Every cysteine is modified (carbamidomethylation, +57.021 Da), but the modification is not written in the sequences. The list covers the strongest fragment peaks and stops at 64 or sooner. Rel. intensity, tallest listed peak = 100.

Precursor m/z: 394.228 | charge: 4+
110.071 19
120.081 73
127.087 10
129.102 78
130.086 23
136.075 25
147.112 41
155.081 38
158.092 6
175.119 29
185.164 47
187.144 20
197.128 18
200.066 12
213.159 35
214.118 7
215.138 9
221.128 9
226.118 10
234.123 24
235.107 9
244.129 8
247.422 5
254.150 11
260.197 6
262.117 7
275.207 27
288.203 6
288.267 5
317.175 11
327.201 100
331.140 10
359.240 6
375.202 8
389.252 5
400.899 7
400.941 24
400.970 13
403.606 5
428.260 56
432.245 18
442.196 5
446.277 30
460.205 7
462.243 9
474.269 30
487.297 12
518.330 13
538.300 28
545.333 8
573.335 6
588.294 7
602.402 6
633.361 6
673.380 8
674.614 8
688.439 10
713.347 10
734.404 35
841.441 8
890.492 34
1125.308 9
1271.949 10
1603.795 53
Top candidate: IVNFIPGVTDKDKK
Certainty: 99%
Modifications: none
Formula: C72H120N18O21
Calculated mass: 1572.8875 Da
Explained intensity: 49%
Bond coverage: 9 of 13
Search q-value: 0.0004
Taxon: Schistosoma mansoni
Observed mass: 1572.883 Da
Order not shown by the fragments: I1-V2, I5-P6, G7-V8, K11-D12
Peak annotations:
b3: 327.201
y1-H2O: 129.102
Imm-F: 120.081
a2: 185.164
y1: 147.112
b2: 213.159
y6: 734.404
y8: 890.492
a4: 446.277
b4: 474.269
y2: 275.207
y1-NH3: 130.086
y4: 518.330
internal PGV: 254.150
internal NFI: 375.202
internal TDKD: 460.205
y5: 633.361

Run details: Organism of origin: Schistosoma mansoni. Dissected worm fragments were sonicated, denatured with RapiGest, reduced, alkylated and trypsin-digested; 700 ng of peptides per run were separated over a 90 min gradient on a Q Exactive HF in positive mode with Top16 DDA. Sample details: material: esophageal fragment of adult worm; time: adult, 45 days after mouse infection. The enzyme used for digestion was trypsin. Data were collected on Q Exactive HF.